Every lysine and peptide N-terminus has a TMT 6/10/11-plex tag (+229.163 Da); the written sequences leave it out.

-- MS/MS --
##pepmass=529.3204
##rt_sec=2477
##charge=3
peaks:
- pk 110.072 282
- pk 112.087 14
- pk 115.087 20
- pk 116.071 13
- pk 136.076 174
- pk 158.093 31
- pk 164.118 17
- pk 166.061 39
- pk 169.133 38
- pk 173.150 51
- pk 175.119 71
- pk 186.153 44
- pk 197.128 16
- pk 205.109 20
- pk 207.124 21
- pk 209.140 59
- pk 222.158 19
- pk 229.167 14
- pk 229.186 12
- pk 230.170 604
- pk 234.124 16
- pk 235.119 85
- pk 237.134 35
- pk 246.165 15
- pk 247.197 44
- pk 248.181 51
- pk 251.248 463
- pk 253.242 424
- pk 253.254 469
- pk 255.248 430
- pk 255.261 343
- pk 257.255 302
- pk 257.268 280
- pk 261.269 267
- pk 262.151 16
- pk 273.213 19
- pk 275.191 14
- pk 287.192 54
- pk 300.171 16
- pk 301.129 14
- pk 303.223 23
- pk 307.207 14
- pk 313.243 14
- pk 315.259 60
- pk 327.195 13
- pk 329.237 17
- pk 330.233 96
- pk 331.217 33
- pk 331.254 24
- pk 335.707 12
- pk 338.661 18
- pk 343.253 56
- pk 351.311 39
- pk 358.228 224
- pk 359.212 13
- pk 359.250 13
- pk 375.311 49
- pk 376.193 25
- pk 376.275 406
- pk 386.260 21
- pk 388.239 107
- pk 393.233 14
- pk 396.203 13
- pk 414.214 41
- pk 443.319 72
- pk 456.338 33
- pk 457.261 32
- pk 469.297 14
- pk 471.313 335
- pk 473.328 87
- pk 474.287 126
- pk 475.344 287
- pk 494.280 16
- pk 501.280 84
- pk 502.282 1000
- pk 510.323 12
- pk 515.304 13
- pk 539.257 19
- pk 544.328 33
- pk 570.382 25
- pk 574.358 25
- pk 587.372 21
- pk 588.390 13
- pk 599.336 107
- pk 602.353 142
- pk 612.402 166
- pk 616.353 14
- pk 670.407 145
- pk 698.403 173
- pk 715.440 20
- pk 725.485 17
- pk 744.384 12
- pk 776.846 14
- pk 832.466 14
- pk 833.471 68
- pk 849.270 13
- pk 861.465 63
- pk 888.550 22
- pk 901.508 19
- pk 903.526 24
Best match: TGNPVYLHVK (near certain)
PTMs: only the fixed ones
Share of listed intensity explained: 40%
Backbone bonds with an ion: 9 of 9
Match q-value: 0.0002
Protein match: Ubiquitin carboxyl-terminal hydrolase (KIW84_056941, A0A9D5AN76)
Taxon: Pisum sativum
Identified fragments:
502.282	b(3)
230.170	cleaved tag
376.275	y(1)
475.344	y(2)
110.072	Imm-H
136.076	Imm-Y
698.403	b(5)
612.402	y(3)
670.407	a(5)
474.287	a(3)
388.239	b(2)
599.336	b(4)
833.471	a(6)
861.465	b(6)
414.214	YLH internal
331.217	b(1)
303.223	a(1)
888.550	y(5)
725.485	y(4)
359.250	y(1)-NH3

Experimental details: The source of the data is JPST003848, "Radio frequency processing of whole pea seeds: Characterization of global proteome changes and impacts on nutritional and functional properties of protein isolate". The sample was taken from Lathyrus oleraceus subsp. oleraceus. The sample: material: seed protein isolate. Digestion of the proteins employed trypsin. Spectra from Q Exactive.